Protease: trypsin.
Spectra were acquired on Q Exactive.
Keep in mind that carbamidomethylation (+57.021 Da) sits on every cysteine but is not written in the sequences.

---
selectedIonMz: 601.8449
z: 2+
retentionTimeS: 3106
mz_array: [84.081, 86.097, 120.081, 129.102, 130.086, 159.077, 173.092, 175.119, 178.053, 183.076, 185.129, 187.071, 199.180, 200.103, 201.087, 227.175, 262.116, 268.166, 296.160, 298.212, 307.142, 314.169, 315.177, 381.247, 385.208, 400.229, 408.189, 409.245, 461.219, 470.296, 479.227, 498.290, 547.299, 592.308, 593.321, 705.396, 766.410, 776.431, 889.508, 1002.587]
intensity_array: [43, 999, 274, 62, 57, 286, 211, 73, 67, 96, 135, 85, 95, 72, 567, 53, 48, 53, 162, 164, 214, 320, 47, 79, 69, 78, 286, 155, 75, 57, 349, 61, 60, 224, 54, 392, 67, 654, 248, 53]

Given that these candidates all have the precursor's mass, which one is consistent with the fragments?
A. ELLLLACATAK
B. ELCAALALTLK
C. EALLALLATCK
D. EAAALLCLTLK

Best fit: C
b and y ions with a match: 0 for A, 0 for B, 11 for C and 2 for D.

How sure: 99%
Fragment assignments:
84.08 → imm K-NH3
86.10 → imm L/I
129.10 → y1-H2O
130.09 → y1-NH3
173.09 → a2
183.08 → b2-H2O
185.13 → internal AL
199.18 → internal LL-CO
201.09 → b2
227.18 → internal LL
296.16 → b3-H2O
298.21 → internal ALL
307.14 → y2
314.17 → b3
408.19 → y3
409.25 → b4-H2O
461.22 → y4-H2O
470.30 → a5
479.23 → y4
498.29 → b5
592.31 → y5
593.32 → p-NH3^2
705.40 → y6
776.43 → y7
889.51 → y8
1002.59 → y9